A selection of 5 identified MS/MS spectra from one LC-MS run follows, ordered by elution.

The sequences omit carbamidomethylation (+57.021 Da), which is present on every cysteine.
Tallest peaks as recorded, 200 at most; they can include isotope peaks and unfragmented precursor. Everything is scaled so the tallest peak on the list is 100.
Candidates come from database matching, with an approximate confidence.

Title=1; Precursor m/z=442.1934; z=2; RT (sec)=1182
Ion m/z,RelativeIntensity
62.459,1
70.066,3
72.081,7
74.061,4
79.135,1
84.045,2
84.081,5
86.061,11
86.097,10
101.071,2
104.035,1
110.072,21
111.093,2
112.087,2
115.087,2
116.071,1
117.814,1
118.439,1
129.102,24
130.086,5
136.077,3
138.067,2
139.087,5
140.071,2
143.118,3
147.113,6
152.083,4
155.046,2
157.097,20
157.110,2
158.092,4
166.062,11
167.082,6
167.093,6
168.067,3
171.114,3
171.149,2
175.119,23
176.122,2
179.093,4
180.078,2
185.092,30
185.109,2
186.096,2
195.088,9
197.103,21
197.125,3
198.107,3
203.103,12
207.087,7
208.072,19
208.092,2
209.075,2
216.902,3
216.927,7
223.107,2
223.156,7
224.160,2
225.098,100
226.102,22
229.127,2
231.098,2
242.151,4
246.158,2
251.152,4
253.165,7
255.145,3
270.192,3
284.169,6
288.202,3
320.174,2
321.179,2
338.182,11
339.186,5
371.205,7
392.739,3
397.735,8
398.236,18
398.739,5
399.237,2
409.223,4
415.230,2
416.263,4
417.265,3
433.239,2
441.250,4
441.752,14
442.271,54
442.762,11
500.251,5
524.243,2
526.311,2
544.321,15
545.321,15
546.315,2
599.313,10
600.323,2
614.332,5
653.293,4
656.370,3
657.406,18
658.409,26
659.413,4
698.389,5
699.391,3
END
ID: TEEDYAR (0.90)
Modifications: none | Precursor mass error: +0.4 ppm | Bonds covered: 5 of 6 | Protein's organism: Mus musculus | Measured neutral mass: 882.372 Da
Assignments: 74.061 = a1; 84.045 = immonium E-H2O; 112.087 = immonium R-NH3; 136.077 = immonium Y; 157.110 = y1-H2O; 158.092 = y1-NH3; 175.119 = y1; 176.122 = y1 isotope; 203.103 = a2; 229.127 = y2-NH3; 231.098 = b2; 246.158 = y2; 409.223 = y3; 524.243 = y4; 653.293 = y5

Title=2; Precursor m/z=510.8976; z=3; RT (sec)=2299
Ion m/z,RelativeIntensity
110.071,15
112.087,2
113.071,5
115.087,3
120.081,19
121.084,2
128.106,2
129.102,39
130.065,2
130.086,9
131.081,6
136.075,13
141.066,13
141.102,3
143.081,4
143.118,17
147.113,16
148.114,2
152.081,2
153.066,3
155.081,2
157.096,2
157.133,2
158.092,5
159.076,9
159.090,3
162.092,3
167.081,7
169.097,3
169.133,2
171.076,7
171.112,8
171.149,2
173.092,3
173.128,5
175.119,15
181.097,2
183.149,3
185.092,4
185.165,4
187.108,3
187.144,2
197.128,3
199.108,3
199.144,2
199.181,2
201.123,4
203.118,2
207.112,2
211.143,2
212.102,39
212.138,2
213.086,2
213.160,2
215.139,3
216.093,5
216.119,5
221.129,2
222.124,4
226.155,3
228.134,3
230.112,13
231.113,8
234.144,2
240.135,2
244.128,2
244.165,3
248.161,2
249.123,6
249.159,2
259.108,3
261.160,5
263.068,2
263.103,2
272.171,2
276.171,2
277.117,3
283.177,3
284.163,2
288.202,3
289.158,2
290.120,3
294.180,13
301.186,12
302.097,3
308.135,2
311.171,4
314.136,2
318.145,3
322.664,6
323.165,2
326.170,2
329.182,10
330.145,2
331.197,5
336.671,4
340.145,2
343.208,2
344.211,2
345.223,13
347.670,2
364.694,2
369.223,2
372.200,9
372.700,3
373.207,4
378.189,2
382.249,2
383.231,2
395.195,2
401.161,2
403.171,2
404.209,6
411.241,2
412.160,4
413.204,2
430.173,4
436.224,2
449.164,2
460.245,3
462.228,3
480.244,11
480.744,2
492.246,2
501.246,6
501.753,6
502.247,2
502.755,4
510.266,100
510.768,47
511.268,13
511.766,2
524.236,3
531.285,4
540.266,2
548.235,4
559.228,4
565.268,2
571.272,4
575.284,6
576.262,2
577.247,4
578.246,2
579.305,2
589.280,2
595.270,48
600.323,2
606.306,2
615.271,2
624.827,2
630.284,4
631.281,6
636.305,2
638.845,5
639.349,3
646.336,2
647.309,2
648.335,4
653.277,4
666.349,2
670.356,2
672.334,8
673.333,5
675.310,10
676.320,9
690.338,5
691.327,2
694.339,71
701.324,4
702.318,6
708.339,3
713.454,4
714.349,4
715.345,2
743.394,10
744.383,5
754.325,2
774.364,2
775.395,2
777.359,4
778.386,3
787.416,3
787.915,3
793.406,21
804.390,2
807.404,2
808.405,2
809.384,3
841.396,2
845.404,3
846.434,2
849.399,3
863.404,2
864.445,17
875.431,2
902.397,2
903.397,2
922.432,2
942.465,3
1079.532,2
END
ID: EYHFISTEEM[Oxidation]TK (0.90)
Modifications: oxidation on M10 | Precursor mass error: +0.1 ppm | Bonds covered: 10 of 11 | Protein's organism: Mus musculus | Measured neutral mass: 1529.671 Da
Assignments: 110.071 = immonium H; 120.081 = immonium F; 121.084 = immonium F isotope; 129.102 = y1-H2O; 130.086 = y1-NH3; 136.075 = immonium Y; 147.113 = y1; 148.114 = y1 isotope; 248.161 = y2; 318.145 = y5-H2O^2+; 331.197 = y3-CH4SO; 395.195 = y3; 412.160 = b3-H2O; 430.173 = b3; 524.236 = y4; 559.228 = b4-H2O; 577.247 = b4; 578.246 = b4 isotope; 589.280 = y5-CH4SO; 653.277 = y5; 690.338 = b5; 701.324 = y11^2+; 754.325 = y6; 777.359 = b6

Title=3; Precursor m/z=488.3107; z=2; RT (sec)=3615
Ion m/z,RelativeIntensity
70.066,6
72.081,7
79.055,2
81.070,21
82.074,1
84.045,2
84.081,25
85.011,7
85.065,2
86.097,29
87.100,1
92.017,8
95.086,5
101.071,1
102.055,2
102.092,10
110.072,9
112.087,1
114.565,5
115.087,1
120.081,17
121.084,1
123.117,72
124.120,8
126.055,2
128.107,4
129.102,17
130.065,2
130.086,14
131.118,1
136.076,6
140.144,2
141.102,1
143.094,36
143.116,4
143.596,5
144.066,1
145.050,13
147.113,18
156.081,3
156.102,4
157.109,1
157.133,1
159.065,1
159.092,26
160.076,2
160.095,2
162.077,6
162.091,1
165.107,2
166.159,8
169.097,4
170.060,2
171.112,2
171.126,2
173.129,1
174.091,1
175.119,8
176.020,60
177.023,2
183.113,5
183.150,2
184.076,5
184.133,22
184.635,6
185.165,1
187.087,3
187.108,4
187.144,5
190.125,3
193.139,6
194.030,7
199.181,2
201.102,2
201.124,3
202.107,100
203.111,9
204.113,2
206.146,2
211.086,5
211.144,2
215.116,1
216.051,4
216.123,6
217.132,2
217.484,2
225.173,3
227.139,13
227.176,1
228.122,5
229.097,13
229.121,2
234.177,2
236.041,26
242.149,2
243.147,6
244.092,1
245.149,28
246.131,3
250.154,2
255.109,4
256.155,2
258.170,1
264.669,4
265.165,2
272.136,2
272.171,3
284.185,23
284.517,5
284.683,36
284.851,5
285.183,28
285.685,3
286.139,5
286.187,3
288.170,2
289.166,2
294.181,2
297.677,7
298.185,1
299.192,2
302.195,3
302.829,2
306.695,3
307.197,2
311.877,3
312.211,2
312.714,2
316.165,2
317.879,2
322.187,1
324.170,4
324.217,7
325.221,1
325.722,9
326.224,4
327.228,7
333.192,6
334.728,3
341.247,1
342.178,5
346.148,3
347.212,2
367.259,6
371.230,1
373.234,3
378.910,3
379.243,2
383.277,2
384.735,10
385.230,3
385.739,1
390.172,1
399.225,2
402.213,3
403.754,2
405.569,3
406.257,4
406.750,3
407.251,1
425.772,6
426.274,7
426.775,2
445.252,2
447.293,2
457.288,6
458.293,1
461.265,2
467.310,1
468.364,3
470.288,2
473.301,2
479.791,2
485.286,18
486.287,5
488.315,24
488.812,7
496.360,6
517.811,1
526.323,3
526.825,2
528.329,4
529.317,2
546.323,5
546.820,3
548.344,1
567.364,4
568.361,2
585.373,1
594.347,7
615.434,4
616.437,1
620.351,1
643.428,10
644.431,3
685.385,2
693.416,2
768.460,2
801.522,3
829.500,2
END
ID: RLIIFWK (0.85)
Modifications: none | Precursor mass error: +0.3 ppm | Bonds covered: 4 of 6 | Measured neutral mass: 974.607 Da
Assignments: 84.081 = immonium K-NH3; 86.097 = immonium L/I; 87.100 = immonium L/I isotope; 112.087 = immonium R-NH3; 120.081 = immonium F; 121.084 = immonium F isotope; 129.102 = y1-H2O; 130.086 = y1-NH3; 147.113 = y1; 159.092 = immonium W; 160.095 = immonium W isotope; 316.165 = y2-NH3; 333.192 = y2; 383.277 = b3; 406.257 = b6-H2O^2+; 406.750 = b6-NH3^2+; 407.251 = b6-NH3^2+ isotope; 468.364 = a4; 479.791 = precursor-NH3^2+; 496.360 = b4; 615.434 = a5; 616.437 = a5 isotope; 643.428 = b5; 644.431 = b5 isotope; 829.500 = b6

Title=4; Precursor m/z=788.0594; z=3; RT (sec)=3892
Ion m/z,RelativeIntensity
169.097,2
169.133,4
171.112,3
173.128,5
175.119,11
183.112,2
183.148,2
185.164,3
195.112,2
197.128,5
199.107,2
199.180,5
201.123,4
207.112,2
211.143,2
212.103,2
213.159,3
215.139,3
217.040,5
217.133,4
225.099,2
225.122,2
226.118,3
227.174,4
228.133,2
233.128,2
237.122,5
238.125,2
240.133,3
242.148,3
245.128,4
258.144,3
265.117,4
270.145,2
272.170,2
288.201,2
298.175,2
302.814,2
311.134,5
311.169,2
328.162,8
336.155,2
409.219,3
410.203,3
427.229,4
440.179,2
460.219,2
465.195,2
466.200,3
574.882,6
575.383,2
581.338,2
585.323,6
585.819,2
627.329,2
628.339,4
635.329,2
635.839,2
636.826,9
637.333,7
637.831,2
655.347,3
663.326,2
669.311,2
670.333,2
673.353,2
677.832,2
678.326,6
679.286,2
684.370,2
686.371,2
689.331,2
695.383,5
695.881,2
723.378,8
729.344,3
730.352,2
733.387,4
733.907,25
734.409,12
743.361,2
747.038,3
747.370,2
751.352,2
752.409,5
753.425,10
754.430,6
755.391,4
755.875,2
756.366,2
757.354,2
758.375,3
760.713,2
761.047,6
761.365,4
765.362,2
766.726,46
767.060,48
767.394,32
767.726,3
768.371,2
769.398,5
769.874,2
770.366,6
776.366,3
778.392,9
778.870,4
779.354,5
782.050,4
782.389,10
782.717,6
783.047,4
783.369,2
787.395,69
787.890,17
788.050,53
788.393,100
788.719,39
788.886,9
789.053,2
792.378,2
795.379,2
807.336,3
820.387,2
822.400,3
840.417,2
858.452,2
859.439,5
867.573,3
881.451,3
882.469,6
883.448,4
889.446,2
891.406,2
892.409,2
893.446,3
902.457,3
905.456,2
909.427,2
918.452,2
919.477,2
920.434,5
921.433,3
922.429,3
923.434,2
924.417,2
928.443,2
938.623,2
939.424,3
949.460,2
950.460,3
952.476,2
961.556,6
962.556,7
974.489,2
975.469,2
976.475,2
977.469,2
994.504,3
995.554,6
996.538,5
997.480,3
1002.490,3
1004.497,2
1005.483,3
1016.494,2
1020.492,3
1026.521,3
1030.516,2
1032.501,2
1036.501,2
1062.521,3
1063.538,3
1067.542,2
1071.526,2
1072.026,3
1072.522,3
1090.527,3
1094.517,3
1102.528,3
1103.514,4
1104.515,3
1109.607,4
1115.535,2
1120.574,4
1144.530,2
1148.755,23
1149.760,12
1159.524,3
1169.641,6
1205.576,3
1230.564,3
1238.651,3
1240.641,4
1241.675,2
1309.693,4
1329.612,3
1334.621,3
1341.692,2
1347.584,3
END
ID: RPVLDREYQDIEEM[Oxidation]IFHR (0.90)
Modifications: oxidation on M14 | Precursor mass error: +1.2 ppm | Bonds covered: 8 of 17 | Protein's organism: Mus musculus | Measured neutral mass: 2361.156 Da
Assignments: 175.119 = y1; 581.338 = b5; 636.826 = b10^2+; 637.333 = b10^2+ isotope; 637.831 = b10^2+ 2nd isotope; 766.726 = precursor-CH4SO^3+; 767.060 = precursor-CH4SO^3+ isotope; 767.394 = precursor-CH4SO^3+ 2nd isotope; 767.726 = precursor-CH4SO^3+ 3rd isotope; 782.050 = precursor-H2O^3+; 782.389 = precursor-NH3^3+; 782.717 = precursor-NH3^3+ isotope; 783.047 = precursor-NH3^3+ 2nd isotope; 788.050 = precursor^3+; 822.400 = b13^2+; 891.406 = y13^2+; 952.476 = b15^2+; 1005.483 = y15^2+; 1071.526 = y17-CH4SO^2+; 1072.026 = y17-CH4SO^2+ isotope; 1072.522 = y17-CH4SO^2+ 2nd isotope; 1090.527 = y8; 1094.517 = b17^2+; 1103.514 = y17^2+; 1205.576 = y9
Probable second peptide in the scan: QAQVPLAAVIKPLAR (2+), giving 328.162 = b3; 427.229 = b4; 867.573 = y8; 1148.755 = y11

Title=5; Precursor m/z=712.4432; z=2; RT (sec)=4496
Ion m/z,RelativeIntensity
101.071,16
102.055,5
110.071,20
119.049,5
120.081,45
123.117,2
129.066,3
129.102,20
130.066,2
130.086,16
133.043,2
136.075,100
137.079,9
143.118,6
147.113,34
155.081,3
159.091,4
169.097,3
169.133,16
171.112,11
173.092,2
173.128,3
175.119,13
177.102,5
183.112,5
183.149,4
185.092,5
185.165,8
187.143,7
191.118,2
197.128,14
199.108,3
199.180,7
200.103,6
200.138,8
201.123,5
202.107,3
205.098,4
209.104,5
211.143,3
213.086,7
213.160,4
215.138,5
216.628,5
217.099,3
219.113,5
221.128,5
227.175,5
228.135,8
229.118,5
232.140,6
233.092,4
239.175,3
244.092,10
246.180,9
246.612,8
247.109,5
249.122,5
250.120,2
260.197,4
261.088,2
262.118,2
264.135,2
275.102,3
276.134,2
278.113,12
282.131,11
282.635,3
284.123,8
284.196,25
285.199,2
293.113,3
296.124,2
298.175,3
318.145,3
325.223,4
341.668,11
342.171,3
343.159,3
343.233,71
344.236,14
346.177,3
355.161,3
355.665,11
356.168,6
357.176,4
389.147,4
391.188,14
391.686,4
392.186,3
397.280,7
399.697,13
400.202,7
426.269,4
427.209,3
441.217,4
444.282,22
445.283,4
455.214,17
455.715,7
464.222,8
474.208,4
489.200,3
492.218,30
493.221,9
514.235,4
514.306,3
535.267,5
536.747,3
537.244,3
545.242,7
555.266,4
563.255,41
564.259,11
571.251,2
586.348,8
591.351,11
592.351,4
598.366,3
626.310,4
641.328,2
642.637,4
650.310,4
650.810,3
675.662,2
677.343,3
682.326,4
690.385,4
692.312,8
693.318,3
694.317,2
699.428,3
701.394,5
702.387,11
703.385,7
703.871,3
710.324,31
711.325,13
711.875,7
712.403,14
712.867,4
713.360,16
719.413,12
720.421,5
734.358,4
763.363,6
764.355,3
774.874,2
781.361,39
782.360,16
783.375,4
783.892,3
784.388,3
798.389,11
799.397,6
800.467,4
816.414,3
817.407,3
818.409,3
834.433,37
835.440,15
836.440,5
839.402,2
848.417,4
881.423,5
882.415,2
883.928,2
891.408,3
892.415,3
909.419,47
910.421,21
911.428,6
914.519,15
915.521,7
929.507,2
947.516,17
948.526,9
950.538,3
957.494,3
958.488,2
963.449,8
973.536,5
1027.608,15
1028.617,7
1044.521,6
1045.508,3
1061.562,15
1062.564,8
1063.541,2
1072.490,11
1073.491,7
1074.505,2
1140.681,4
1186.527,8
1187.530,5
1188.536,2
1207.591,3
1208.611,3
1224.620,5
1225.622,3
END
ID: GLLIINTLPWKR (0.90)
Modifications: none | Precursor mass error: +0.5 ppm | Bonds covered: 7 of 11 | Protein's organism: Mus musculus | Measured neutral mass: 1422.872 Da
Assignments: 143.118 = a2; 159.091 = immonium W; 171.112 = b2; 175.119 = y1; 284.196 = b3; 285.199 = b3 isotope; 397.280 = b4; 514.306 = y8^2+; 586.348 = y4; 699.428 = y5; 914.519 = y7; 915.521 = y7 isotope; 1027.608 = y8; 1028.617 = y8 isotope; 1140.681 = y9

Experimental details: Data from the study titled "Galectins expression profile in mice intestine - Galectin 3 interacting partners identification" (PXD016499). Sample organism: Mus musculus. Sample conditions: strain: C57BL/6; material: jejunum enterocytes. Proteins were subjected to digestion with trypsin. Fragmentation was done with HCD.